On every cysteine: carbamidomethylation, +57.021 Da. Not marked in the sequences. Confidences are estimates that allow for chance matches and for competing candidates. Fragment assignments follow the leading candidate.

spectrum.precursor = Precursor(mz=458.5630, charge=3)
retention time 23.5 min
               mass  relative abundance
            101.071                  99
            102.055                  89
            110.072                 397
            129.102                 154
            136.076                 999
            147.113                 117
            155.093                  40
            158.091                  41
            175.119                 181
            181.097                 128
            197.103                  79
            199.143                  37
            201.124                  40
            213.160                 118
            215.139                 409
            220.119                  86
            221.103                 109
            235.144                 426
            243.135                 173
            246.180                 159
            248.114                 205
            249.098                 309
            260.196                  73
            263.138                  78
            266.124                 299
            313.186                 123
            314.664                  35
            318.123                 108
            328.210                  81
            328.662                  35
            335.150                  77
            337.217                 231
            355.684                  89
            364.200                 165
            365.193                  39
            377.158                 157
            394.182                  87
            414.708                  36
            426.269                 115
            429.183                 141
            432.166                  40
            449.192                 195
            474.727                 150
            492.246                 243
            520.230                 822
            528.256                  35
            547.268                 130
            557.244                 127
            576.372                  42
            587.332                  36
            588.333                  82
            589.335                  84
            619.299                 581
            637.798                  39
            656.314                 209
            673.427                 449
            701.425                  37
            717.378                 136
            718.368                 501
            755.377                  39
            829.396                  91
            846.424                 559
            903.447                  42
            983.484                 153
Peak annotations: 175.119 [y1 +R], 335.150 [y2 +C], 449.192 [y3 +N], 520.230 [y4 +A], 619.299 [y5 +V], 718.368 [y6 +V], 846.424 [y7 +Q], 983.484 [y8 +H], 492.246 [y8^2+], 263.138 [b2 +VY], 528.256 [b4 +QH], 656.314 [b5 +Q], 328.662 [b5^2+], 755.377 [b6 +V], 158.091 [y1-NH3], 318.123 [y2-NH3], 432.166 [y3-NH3], 829.396 [y7-NH3], 235.144 [a2], 199.143 [internal VV], 266.124 [internal QH], 365.193 [internal HQV], 394.182 [internal QHQ], 557.244 [internal YQHQ], 101.071 [imm. Q], 110.072 [imm. H], 136.076 [imm. Y]
Ranked matches:
- VYQHQVVANCR 0.99
PTMs: only the fixed ones
Molecular formula: C58H92N20O17S
Matched intensity: 58%
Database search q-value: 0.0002
Protein match: Serine hydroxymethyltransferase, cytosolic (SHMT1, P34896)
Location: 326-336
Order not shown by the fragments: V1-Y2

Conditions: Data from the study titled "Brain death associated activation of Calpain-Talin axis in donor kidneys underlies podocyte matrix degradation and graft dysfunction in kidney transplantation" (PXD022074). Sample source (organism): Homo sapiens. The sample: run type: fraction series; material: kidney cortex biopsy, pooled; fraction: gel slice 13. For digestion, trypsin was used. Instrument: Q Exactive HF.